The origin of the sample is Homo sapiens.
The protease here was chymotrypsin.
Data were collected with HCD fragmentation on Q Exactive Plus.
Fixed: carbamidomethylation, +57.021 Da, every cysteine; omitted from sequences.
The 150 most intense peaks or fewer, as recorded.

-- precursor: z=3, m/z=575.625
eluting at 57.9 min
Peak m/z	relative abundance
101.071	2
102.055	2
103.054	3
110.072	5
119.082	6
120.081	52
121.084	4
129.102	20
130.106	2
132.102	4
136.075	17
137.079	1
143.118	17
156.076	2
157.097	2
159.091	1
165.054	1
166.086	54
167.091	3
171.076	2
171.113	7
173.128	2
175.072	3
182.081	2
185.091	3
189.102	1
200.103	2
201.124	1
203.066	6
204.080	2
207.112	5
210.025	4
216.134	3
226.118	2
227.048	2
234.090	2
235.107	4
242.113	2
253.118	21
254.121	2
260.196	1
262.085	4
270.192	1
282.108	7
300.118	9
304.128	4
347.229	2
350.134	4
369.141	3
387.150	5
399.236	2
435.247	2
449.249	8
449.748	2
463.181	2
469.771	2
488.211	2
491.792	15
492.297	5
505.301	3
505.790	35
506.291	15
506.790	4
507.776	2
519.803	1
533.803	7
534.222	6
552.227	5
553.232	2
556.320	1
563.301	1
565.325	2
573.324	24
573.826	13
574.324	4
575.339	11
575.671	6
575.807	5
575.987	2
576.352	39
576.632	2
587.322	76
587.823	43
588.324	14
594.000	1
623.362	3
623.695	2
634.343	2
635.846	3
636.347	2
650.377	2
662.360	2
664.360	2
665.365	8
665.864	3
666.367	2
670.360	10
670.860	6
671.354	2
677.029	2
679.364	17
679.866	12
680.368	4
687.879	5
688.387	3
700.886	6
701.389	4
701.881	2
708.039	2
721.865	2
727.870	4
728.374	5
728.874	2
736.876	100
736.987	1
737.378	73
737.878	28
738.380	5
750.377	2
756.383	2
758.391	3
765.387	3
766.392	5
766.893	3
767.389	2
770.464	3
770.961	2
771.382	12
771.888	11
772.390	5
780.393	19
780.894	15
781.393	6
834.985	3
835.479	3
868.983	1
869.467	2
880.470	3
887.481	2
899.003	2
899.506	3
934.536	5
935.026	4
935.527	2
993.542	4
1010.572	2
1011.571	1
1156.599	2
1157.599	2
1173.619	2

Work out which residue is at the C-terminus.
F (phenylalanine).

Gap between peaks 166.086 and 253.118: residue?
Subtraction gives 87.032, which matches the residue mass of serine (S) (87.032).

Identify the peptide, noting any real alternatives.
IRERPSSAIYPSDSF (confident)

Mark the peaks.
166.086 (y(1)); 253.118 (y(2)); 552.227 (y(5)); 270.192 (b(2)); 399.236 (b(3)); 449.249 (b(8)++); 1010.572 (b(9)); 505.790 (b(9)++); 587.322 (b(10)++); 635.846 (b(11)++); 679.364 (b(12)++); 736.876 (b(13)++); 780.393 (b(14)++); 235.107 (y(2)-H2O); 350.134 (y(3)-H2O); 534.222 (y(5)-H2O); 880.470 (b(8)-NH3); 993.542 (b(9)-NH3); 1156.599 (b(10)-NH3); 670.360 (b(12)-H2O++); 727.870 (b(13)-H2O++); 771.382 (b(14)-H2O++); 157.097 (int PS-CO); 175.072 (int SS); 185.091 (int PS); 203.066 (int SD); 282.108 (int PSD-H2O); 300.118 (int PSD); 387.150 (int PSDS); 463.181 (int YPSD); 102.055 (imm E); 120.081 (imm F); 136.075 (imm Y); 121.084 (imm F isotope); 137.079 (imm Y isotope); 167.091 (y(1) isotope); 254.121 (y(2) isotope); 449.748 (b(8)++ isotope); 506.291 (b(9)++ isotope); 506.790 (b(9)++ 2nd isotope); 553.232 (y(5) isotope); 587.823 (b(10)++ isotope); 588.324 (b(10)++ 2nd isotope); 636.347 (b(11)++ isotope); 670.860 (b(12)-H2O++ isotope); 679.866 (b(12)++ isotope); 680.368 (b(12)++ 2nd isotope); 728.374 (b(13)-H2O++ isotope); 728.874 (b(13)-H2O++ 2nd isotope); 737.378 (b(13)++ isotope); 737.878 (b(13)++ 2nd isotope); 738.380 (b(13)++ 3rd isotope); 771.888 (b(14)-H2O++ isotope); 772.390 (b(14)-H2O++ 2nd isotope); 780.894 (b(14)++ isotope); 781.393 (b(14)++ 2nd isotope); 1011.571 (b(9) isotope); 1157.599 (b(10)-NH3 isotope)